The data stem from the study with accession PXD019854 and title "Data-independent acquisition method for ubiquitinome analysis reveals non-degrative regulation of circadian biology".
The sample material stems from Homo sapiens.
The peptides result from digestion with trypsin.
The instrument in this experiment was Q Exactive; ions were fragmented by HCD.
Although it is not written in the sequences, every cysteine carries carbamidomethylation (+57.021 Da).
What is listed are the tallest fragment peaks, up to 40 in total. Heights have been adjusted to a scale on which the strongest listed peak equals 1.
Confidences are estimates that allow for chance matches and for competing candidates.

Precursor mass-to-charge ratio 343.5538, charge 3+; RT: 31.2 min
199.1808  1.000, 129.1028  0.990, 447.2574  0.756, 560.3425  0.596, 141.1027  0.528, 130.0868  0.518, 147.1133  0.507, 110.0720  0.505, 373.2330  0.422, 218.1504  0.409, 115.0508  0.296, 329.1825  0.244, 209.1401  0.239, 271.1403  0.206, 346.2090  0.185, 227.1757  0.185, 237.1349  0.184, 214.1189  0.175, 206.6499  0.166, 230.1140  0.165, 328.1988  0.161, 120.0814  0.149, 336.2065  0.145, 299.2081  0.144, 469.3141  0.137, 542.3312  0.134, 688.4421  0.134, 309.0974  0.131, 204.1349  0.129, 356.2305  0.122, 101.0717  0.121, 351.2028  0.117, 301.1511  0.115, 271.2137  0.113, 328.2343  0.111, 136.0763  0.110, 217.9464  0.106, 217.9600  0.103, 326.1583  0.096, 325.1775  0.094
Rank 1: LLK(gg)LTQAK [secure, 99%]
PTMs: a diglycine remnant of ubiquitin on K3 | Molecular formula: C46H85N13O13 | Calculated mass: 1027.6390 Da | Precursor mass error: +0.6 ppm | Backbone bonds with an ion: 6 of 7 | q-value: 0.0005 | Protein: Kinetochore-associated protein 1 (KNTC1, P50748) | Residues: 1651-1658
Ions assigned:
- y1+, 147.1133
- y2+, 218.1504
- y3+, 346.2090
- y4+, 447.2574
- y5+, 560.3425
- b2+, 227.1757
- b3+, 469.3141
- y1-H2O+, 129.1028
- y1-NH3+, 130.0868
- y3-H2O+, 328.1988
- y3-NH3+, 329.1825
- y5-H2O+, 542.3312
- a2+, 199.1808
- TQ internal, 230.1140
- TQA internal, 301.1511
- LK(gg)-CO internal, 328.2343
- LK(gg) internal, 356.2305
- imm(Q), 101.0717